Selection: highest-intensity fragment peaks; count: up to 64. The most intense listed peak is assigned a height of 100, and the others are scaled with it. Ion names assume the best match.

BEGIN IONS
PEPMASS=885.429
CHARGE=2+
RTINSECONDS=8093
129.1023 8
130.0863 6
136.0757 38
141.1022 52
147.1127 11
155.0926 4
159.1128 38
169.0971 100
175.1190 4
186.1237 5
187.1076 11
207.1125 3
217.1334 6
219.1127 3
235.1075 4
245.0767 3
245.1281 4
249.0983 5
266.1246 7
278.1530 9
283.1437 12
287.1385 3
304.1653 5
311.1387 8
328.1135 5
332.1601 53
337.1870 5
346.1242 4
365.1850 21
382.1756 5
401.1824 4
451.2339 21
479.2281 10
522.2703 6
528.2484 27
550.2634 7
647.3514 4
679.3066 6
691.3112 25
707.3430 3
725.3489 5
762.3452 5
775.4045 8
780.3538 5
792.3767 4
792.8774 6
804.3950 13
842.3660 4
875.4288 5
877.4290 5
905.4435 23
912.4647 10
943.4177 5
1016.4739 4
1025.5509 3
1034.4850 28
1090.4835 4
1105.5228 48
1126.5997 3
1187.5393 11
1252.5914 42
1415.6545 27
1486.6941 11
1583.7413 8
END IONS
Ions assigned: 169.10 = b2-H2O; 332.16 = internal PAY; 1105.52 = y9; 1252.59 = y10; 159.11 = a2; 136.08 = Y immonium; 1034.49 = y8; 528.25 = y4; 1415.65 = y11; 691.31 = y5; 905.44 = y7; 365.19 = y3; 804.40 = y6; 283.14 = internal YF-CO; 1486.69 = y12; 147.11 = y1; 187.11 = b2; 479.23 = internal PAYF; 311.14 = internal YF; 129.10 = y1-H2O; 1583.74 = y13; 550.26 = internal PAYFA; 792.88 = y13(2+) M+1; 679.31 = internal PAYFAE; 130.09 = y1-NH3; 382.18 = internal AYF; 337.19 = b4-H2O; 235.11 = internal AY; 792.38 = y13(2+); 1016.47 = y8-H2O; 219.11 = internal FA; 207.11 = internal AY-CO
Best hit: SVPAYFAETLYYAM[+15.9949]K
Estimated probability: 0.99
Modified residues: oxidation on M14
Theoretical neutral mass: 1768.8382 Da
Matched intensity: 73%
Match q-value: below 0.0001
From protein: Annexin (anxa5b, A0A8C4I3G3)
Species: Dicentrarchus labrax
Looks chimeric with: HQTLEQALEDYAQTIHQLANSSR (3+), giving 175.12 = y1; 266.12 = b2; 647.35 = y6; 775.40 = y7; 912.46 = y8; 1025.55 = y9; 1126.60 = y10

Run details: Sample organism: Dicentrarchus labrax. Cleavage enzyme: trypsin. What were the spectra measured on? Q Exactive.